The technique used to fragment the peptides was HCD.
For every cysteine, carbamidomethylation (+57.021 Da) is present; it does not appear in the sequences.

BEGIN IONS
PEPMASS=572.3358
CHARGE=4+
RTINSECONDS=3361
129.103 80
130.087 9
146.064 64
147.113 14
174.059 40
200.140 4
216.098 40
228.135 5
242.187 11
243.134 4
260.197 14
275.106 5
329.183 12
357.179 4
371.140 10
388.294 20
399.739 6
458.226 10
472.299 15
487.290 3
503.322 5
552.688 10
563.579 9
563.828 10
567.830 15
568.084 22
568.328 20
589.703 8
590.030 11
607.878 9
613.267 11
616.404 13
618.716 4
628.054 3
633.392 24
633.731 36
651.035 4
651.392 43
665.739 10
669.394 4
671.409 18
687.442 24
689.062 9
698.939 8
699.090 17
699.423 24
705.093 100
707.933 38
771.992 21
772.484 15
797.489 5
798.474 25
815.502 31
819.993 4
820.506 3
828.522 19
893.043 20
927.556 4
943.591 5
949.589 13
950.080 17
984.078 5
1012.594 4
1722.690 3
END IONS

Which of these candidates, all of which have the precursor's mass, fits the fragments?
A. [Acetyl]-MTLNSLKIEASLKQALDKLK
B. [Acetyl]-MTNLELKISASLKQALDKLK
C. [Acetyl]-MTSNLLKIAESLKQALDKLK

B, peptide [Acetyl]-MTNLELKISASLKQALDKLK.

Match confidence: confident
Ion assignments: y1-H2O 129.103, y1-NH3 130.087, a1 146.064, y1 147.113, b1 174.059, NL-CO internal 200.140, TN internal 216.098, NL internal 228.135, y2-H2O 242.187, LE internal 243.134, y2 260.197, b2 275.106, TNL internal 329.183, NLE internal 357.179, b3-H2O 371.140, y3 388.294, y7-NH3^2 399.739, TNLE internal 458.226, y8^2 472.299, y4 503.322, y15^3 552.688, parent-H2O^4 567.830, parent-NH3^4 568.084, y11^2 607.878, b5-H2O 613.267, y5 616.404, y17^3 633.392, y17^3 isotope 633.731, y12^2 651.392, y18^3 671.409, y6 687.442, y13-H2O^2 698.939, y13-NH3^2 699.423, y19^3 705.093, y13^2 707.933, y14^2 771.992, y7-H2O 797.489, y7-NH3 798.474, y7 815.502, y15^2 828.522, y16^2 893.043, y8 943.591, y17^2 949.589